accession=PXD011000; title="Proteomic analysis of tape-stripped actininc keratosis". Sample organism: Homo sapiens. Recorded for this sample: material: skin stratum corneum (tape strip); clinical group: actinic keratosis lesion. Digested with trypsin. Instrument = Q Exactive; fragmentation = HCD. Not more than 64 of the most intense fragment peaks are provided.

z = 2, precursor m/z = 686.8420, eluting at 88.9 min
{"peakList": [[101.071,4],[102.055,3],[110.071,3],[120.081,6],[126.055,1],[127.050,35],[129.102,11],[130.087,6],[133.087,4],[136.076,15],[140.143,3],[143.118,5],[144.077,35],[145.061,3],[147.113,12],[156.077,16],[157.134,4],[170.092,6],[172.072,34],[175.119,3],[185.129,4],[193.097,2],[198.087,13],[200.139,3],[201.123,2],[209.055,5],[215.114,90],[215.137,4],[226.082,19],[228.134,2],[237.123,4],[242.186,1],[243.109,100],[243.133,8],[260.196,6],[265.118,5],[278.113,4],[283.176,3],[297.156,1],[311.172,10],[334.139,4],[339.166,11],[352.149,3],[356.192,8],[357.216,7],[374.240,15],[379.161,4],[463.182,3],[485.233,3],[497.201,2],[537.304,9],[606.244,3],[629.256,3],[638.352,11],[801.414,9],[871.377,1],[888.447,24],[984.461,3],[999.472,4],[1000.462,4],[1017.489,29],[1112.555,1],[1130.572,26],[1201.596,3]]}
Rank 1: (cam)-NALESYTYNIK, probability 80%
Observed mass: 1371.669 Da
Annotated peaks:
- 147.11: y1
- 260.20: y2
- 374.24: y3
- 537.30: y4
- 638.35: y5
- 801.41: y6
- 888.45: y7
- 1017.49: y8
- 1130.57: y9
- 172.07: b1
- 243.11: b2
- 356.19: b3
- 485.23: b4
- 129.10: y1-H2O
- 130.09: y1-NH3
- 242.19: y2-H2O
- 357.22: y3-NH3
- 999.47: y8-H2O
- 1000.46: y8-NH3
- 1112.56: y9-H2O
- 226.08: b2-NH3
- 339.17: b3-NH3
- 144.08: a1
- 215.11: a2
- 157.13: internal AL-CO
- 185.13: internal AL
- 200.14: internal NI-CO
- 215.14: internal LE-CO
- 228.13: internal NI
- 237.12: internal YT-CO
- 243.13: internal LE
- 265.12: internal YT
- 278.11: internal YN
- 334.14: internal SYT-H2O
- 352.15: internal SYT
- 379.16: internal TYN
- 102.06: imm E
- 136.08: imm Y